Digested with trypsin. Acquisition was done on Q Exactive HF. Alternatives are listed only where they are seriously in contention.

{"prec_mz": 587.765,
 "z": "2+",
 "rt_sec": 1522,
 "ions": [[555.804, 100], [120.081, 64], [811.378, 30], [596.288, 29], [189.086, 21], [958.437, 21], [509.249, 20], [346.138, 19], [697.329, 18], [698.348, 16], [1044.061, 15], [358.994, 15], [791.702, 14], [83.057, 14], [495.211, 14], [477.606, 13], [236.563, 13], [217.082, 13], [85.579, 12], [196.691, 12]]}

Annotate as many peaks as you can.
{"y5": 509.25, "y6": 596.29, "y7": 697.33, "y8": 811.38, "y9": 958.44, "b2": 217.08, "b3-H2O": 346.14, "a2": 189.09, "immonium F": 120.08}

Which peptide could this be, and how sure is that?
DTFNTSSSTSK 0.99

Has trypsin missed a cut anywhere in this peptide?
It has none.